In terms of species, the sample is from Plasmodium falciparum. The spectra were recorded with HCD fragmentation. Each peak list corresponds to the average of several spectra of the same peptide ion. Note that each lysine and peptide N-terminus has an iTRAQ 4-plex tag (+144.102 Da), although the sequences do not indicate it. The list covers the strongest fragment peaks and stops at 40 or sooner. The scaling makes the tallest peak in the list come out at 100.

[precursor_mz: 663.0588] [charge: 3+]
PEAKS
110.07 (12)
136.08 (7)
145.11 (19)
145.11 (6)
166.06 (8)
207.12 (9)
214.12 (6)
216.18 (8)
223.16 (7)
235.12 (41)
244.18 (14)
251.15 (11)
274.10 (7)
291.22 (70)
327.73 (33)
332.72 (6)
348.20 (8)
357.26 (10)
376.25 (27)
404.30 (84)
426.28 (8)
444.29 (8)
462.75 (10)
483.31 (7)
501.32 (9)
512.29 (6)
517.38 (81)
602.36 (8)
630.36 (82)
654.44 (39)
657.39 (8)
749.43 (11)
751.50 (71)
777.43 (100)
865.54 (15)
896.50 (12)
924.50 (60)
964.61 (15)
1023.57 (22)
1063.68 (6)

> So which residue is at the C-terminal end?
It is lysine (K).

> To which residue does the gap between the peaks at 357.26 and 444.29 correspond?
The interval measures 87.03 and matches serine (S), residue mass 87.03.

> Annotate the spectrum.
291.22 -> y1; 404.30 -> y2; 517.38 -> y3; 654.44 -> y4; 327.73 -> y4 2+; 751.50 -> y5; 376.25 -> y5 2+; 865.54 -> y6; 964.61 -> y7; 1063.68 -> y8; 244.18 -> b1; 357.26 -> b2; 444.29 -> b3; 501.32 -> b4; 630.36 -> b5; 777.43 -> b6; 924.50 -> b7; 1023.57 -> b8; 426.28 -> b3-H2O; 483.31 -> b4-H2O; 216.18 -> a1; 602.36 -> a5; 749.43 -> a6; 896.50 -> a7; 657.39 -> parent-NH3 3+; 207.12 -> int PH-CO; 214.12 -> int VN; 223.16 -> int HL-CO; 235.12 -> int PH; 251.15 -> int HL; 274.10 -> int SGE; 348.20 -> int PHL; 110.07 -> immonium H; 145.11 -> intact tag

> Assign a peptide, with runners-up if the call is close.
VLSGEFFVVNPHLLK
Estimated probability: 0.99

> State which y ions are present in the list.
y1, y2, y3, y4, y5, y6, y7 and y8.

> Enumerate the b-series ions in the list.
b1, b2, b3, b4, b5, b6, b7 and b8.